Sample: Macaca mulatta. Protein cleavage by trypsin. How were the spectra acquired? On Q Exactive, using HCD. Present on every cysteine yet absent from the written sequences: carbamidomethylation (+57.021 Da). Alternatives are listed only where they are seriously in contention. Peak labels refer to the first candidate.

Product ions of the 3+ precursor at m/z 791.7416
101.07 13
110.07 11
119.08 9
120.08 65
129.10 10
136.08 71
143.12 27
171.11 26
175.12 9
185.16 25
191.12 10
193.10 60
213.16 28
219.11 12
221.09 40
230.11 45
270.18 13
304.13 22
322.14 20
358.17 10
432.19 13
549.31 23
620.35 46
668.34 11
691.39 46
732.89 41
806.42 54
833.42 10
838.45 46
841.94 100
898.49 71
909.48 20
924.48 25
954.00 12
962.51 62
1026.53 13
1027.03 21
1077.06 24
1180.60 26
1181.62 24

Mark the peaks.
175.12 is y1 +R; 549.31 is y4 +FLN; 620.35 is y5 +A; 691.39 is y6 +A; 838.45 is y7 +F; 909.48 is y8 +A; 1180.60 is y11 +PSS; 732.89 is y13++ +RQ; 806.42 is y14++ +F; 841.94 is y15++ +A; 898.49 is y16++ +L; 962.51 is y17++ +Q; 1026.53 is y18++ +Q; 1077.06 is y19++ +T; 221.09 is b2 +GY; 322.14 is b3 +T; 954.00 is y17-NH3++; 304.13 is b3-H2O; 432.19 is b4-H2O; 833.42 is b15-NH3++; 193.10 is a2; 191.12 is AF-CO internal; 219.11 is AF internal; 230.11 is TQ internal; 358.17 is TQQ internal; 101.07 is Imm-Q; 120.08 is Imm-F; 136.08 is Imm-Y; 1027.03 is y18++ 13C

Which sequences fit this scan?
GYTQQLAFRQPSSAFAAFLNR
Reliability: 0.99

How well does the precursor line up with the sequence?
m/z (calc) = 791.7415; error = +0.2 ppm.

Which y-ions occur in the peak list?
y1, y4, y5, y6, y7, y8, y11, y13, y14, y15, y16, y17, y18 and y19.